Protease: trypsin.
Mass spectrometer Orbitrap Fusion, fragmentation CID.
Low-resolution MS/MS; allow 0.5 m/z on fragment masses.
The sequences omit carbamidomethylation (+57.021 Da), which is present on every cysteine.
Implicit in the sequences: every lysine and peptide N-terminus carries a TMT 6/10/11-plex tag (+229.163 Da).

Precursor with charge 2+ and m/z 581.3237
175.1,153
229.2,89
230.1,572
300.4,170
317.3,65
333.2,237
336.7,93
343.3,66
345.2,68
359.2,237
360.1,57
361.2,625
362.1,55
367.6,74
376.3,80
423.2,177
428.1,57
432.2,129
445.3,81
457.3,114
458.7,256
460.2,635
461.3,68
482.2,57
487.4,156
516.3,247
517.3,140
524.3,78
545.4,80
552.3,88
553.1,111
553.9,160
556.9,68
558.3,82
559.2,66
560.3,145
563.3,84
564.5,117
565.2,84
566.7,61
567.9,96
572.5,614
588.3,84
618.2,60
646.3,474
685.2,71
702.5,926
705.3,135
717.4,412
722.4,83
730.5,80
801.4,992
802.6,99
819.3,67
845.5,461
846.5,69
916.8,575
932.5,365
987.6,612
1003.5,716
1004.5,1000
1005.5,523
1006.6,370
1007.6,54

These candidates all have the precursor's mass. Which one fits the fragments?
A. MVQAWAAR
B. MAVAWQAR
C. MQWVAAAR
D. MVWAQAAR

The answer is D. The number of matched b and y ions is 10 for A, 8 for B, 9 for C and 13 for D.

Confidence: 99%
Fragment matches:
- y1+, 175.1
- y2-NH3+, 229.2
- y3+, 317.3
- a1+, 333.2
- b1+, 361.2
- b1+ isotope, 362.1
- y4-NH3+, 428.1
- a2+, 432.2
- y4+, 445.3
- b2+, 460.2
- b2+ isotope, 461.3
- y5+, 516.3
- parent-H2O++, 572.5
- a3+, 618.2
- b3+, 646.3
- y6+, 702.5
- b4+, 717.4
- y7+, 801.4
- b5+, 845.5
- b5+ isotope, 846.5
- b7+, 987.6